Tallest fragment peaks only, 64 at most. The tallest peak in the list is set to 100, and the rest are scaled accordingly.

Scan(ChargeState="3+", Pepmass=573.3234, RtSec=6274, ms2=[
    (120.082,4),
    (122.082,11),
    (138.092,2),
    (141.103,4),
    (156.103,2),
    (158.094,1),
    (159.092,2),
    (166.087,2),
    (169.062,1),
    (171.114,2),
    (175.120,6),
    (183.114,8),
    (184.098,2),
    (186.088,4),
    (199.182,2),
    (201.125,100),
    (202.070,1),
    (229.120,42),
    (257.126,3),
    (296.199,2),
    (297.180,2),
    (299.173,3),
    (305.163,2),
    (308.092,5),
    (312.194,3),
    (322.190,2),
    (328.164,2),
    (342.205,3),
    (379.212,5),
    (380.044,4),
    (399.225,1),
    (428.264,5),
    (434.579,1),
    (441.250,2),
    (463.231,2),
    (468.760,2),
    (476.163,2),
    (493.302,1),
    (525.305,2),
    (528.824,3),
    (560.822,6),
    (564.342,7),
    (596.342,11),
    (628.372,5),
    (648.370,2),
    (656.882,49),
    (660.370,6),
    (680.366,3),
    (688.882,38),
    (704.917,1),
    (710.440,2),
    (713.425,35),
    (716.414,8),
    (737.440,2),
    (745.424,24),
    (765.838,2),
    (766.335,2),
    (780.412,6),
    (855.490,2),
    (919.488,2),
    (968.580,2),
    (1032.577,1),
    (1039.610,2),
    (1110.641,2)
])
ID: DLLGQAAIRPLTM[Oxidation]FR
Conf.: almost certain, 99%
Elemental formula: C76H128N22O21S
Calculated mass: 1716.9345 Da
Error: +8.1 ppm
Intensity explained: 82%
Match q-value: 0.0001
Order not fixed by the main ion series: D1-L2, P10-M13
Labelled peaks: 120.082 [immonium F], 158.094 [y1-NH3], 171.114 [internal LG], 175.120 [y1], 186.088 [internal GQ], 201.125 [a2], 229.120 [b2], 257.126 [internal GQA], 299.173 [internal LGQ], 305.163 [y2-NH3], 312.194 [internal PLT], 322.190 [y2], 328.164 [internal GQAA], 342.205 [b3], 399.225 [b4], 468.760 [y7²⁺], 493.302 [y8-CH4SO²⁺], 525.305 [y8²⁺], 528.824 [y9-CH4SO²⁺], 560.822 [y9²⁺], 564.342 [y10-CH4SO²⁺], 596.342 [y10²⁺], 628.372 [y11-CH4SO²⁺], 656.882 [y12-CH4SO²⁺], 660.370 [y11²⁺], 680.366 [y12-NH3²⁺], 688.882 [y12²⁺], 713.425 [y13-CH4SO²⁺], 716.414 [y6-CH4SO], 745.424 [y13²⁺], 780.412 [y6], 919.488 [y7-NH3], 1032.577 [y8-NH3]

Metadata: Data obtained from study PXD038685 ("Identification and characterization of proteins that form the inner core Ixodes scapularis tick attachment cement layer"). Species listed for the study: Ixodes scapularis and Oryctolagus cuniculus. Experimental condition: extract: urea protein extract, trypsin digest. Digestion: trypsin. Run on Q Exactive HF.